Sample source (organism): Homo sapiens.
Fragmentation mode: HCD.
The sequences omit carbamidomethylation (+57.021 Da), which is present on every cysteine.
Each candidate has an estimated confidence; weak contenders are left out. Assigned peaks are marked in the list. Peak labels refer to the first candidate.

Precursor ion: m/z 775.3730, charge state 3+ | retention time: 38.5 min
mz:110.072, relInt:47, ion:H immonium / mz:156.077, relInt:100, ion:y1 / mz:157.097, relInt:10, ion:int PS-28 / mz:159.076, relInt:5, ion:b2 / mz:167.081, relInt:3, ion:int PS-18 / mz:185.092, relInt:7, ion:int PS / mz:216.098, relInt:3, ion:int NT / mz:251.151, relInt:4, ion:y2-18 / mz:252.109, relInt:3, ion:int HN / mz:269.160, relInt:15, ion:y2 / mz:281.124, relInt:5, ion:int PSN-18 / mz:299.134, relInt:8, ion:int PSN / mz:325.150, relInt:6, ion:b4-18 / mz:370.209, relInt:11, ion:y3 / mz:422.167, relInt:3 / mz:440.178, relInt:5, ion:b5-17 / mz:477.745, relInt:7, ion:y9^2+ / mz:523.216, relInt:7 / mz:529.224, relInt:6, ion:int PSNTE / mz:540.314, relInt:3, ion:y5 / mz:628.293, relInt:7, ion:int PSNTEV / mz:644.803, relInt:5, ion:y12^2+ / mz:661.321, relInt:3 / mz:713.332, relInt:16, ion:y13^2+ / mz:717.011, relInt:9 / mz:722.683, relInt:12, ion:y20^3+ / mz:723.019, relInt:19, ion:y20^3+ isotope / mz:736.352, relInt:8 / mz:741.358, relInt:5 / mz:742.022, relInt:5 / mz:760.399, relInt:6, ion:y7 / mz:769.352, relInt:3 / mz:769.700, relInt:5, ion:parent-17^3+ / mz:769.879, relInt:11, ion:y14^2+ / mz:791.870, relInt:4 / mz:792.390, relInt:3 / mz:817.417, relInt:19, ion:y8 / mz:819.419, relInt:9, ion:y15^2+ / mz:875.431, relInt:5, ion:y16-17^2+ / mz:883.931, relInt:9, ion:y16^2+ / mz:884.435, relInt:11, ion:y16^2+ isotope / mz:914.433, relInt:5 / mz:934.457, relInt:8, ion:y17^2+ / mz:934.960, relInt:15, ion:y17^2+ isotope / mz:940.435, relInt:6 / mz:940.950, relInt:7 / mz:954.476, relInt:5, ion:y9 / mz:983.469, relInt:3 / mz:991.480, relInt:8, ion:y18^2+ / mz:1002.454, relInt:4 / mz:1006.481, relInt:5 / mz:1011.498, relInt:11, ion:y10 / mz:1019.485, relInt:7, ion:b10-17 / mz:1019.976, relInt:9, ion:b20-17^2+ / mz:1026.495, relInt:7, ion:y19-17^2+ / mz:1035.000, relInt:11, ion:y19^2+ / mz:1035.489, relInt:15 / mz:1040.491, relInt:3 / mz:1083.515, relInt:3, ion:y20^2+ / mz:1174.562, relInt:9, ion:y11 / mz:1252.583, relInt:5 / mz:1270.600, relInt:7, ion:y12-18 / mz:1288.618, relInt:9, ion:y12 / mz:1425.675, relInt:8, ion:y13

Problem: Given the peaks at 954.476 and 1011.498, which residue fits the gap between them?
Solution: Observed difference: 57.022. Matching residue: glycine (G). Residue mass: 57.021.

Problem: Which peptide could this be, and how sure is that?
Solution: TGPSNTEVIHNYGHGGYGLTIH [very high, 99%]